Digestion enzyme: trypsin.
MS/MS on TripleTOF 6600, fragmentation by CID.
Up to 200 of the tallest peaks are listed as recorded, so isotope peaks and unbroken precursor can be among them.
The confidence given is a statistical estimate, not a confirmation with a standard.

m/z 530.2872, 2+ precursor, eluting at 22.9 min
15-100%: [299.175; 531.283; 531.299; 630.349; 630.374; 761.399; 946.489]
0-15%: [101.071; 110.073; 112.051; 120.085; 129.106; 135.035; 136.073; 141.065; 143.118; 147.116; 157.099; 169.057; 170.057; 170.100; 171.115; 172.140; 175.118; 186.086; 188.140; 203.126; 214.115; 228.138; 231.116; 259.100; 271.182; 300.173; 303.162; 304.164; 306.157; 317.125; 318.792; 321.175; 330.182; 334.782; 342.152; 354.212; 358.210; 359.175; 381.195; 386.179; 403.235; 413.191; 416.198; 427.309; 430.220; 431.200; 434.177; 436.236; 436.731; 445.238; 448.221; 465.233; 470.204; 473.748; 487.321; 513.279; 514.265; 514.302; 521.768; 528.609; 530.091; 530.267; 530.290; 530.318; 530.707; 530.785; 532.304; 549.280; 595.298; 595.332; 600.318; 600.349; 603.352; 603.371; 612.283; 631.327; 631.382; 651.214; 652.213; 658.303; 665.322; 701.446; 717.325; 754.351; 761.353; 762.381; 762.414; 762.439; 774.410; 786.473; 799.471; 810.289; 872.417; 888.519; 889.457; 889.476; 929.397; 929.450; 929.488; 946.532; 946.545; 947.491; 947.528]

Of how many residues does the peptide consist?
9 amino acid residues.

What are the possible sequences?
IGQMVQVER
P(correct): 0.99

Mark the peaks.
- y8, 946.489
- y6, 761.399
- y5, 630.349
- b3, 299.175
- Q immonium, 101.071
- prec^2, 530.290
- y7-H2O^2, 436.236
- y7, 889.457
- y8 13C, 947.491
- prec-NH3^2, 521.768
- y2, 304.164
- y3, 403.235
- b2, 171.115
- y1, 175.118
- y8-NH3, 929.450
- b4, 430.220
- y4-H2O, 513.279
- y7-NH3, 872.417
- a2, 143.118
- int(VQ), 228.138
- a3, 271.182
- int(GQMV), 416.198
- y4-NH3, 514.265
- y6^2, 381.195
- b4-NH3, 413.191
- y7-NH3^2, 436.731
- y7^2, 445.238
- y8-NH3^2, 465.233
- y8^2, 473.748

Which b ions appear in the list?
b2, b3 and b4.

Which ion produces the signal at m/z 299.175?
The signal at m/z 299.175 corresponds to b3, namely the first 3 residues (IGQ), charge 1+.

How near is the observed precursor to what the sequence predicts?
Using the theoretical m/z of 530.2844, one obtains an error of +5.3 ppm.

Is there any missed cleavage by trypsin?
The peptide contains none.